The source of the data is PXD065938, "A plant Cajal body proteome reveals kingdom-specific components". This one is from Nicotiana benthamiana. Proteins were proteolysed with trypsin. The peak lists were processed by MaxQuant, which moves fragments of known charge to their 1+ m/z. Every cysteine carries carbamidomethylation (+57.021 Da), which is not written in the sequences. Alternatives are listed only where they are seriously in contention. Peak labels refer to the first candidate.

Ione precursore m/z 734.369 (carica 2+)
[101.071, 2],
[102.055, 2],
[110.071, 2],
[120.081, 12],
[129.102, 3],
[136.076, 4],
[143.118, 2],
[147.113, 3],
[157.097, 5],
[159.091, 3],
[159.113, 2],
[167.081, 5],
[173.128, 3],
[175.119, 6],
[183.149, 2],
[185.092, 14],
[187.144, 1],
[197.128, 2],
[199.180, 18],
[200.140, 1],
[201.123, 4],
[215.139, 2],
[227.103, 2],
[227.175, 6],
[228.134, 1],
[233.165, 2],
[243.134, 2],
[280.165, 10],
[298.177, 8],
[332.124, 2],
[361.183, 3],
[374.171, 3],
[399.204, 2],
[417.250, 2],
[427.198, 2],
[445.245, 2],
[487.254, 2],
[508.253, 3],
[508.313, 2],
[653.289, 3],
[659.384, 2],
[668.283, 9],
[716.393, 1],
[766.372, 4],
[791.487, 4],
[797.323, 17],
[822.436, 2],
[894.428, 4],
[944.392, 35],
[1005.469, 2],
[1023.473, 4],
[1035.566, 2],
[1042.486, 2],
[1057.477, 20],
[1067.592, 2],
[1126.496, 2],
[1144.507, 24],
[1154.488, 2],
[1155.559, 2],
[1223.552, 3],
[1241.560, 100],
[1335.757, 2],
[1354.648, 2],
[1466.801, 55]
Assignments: 102.055 = imm. E; 120.081 = imm. F; 157.097 = int. PS-CO; 167.081 = int. PS-H2O; 173.128 = int. SL-CO; 175.119 = y1; 185.092 = int. PS; 199.180 = a2; 201.123 = int. SL; 227.175 = b2; 280.165 = int. LPS-H2O; 298.177 = int. LPS; 361.183 = y3; 445.245 = int. PSLF; 508.253 = y4; 668.283 = y5; 797.323 = y6; 944.392 = y7; 1057.477 = y8; 1126.496 = y9-H2O; 1144.507 = y9; 1223.552 = y10-H2O; 1241.560 = y10; 1354.648 = y11
First choice: LLPSLFECFGER (very strong)
Formula: C67H102N16O19S
Matched intensity: 69%
Bonds covered: 10 of 11
Order not fixed by the main ion series: G10-E11